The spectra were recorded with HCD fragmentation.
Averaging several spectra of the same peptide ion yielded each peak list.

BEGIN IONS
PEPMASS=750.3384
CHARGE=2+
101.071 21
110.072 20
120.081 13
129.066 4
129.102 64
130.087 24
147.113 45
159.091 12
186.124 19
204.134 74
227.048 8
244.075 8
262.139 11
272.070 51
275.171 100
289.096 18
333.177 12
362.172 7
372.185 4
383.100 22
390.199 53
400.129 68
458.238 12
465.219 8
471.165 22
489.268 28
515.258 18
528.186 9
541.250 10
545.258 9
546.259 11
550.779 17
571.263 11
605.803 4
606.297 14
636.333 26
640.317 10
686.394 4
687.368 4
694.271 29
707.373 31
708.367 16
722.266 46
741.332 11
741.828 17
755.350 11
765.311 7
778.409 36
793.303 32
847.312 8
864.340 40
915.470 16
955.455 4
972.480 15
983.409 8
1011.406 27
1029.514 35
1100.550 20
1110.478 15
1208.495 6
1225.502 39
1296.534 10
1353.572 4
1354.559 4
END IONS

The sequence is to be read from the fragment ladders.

The 2+ precursor at m/z 750.3384 corresponds to a neutral mass of 1498.662 Da.

y series read C-terminus first; origin at water plus a proton (19.018):
y1 147.113: +128.095 = K
y2 204.134: +57.021 = G
y3 275.171: +71.037 = A
y4 390.199: +115.028 = D
y5 489.268: +99.069 = V
y6 636.333: +147.065 = F
y7 707.373: +71.040 = A
y8 778.409: +71.036 = A
y9 915.470: +137.061 = H
y10 972.480: +57.010 = G
y11 1029.514: +57.034 = G
y12 1100.550: +71.036 = A
Delta mass, final y ion to intact peptide (MH+): 399.12 = a gap, left open

Reading from the N-terminal end, the b series starts at a proton (1.007):
b 272.070: +271.063 = a gap, left open
b 400.129: +128.059 = Q
b 471.165: +71.036 = A
b 528.186: +57.021 = G
b 722.266: +194.080 = a gap consistent with G + H
b 793.303: +71.037 = A
b 864.340: +71.037 = A
b 1011.406: +147.066 = F
b 1110.478: +99.072 = V
b 1225.502: +115.024 = D
b 1296.534: +71.032 = A
b 1353.572: +57.038 = G
The gap from the last b ion to the whole peptide (MH+, less water) is 128.09, which corresponds to K

Result: [271.063 Da]QAGGHAAFVDAGK, incomplete where a mass is shown.

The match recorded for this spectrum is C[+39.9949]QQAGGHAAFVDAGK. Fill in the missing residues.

271.063: C[+39.9949]Q, 271.063 by calculation
Peptide mass: 1498.662 Da (calculated).

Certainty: almost certain, 99%
Identified fragments: y3 275.17; y2 204.13; b3 400.13; y1-H2O 129.10; y4 390.20; b2 272.07; b7 722.27; y1 147.11; b9 864.34; b12 1225.50; y8 778.41; y11 1029.51; b8 793.30; y7 707.37; a7 694.27; y5 489.27; b10 1011.41; y6 636.33; y1-NH3 130.09; b4 471.17; b3-NH3 383.10; immonium Q 101.07; immonium H 110.07; y12 1100.55; y2-H2O 186.12; y11^2 515.26; precursor-NH3^2 741.83; y12^2 550.78; y9 915.47; y7 13C 708.37; b11 1110.48; y10 972.48; y13-NH3^2 606.30; immonium F 120.08; y9^2 458.24; precursor-H2O^2 741.33; b13 1296.53; b5 528.19; a10 983.41; a2 244.08; b9-NH3 847.31; a8 765.31; internal-FVD 362.17; internal-AG 129.07; b14 13C 1354.56; y10-NH3 955.46; y4-H2O 372.19; y13-H2O^2 605.80; b14 1353.57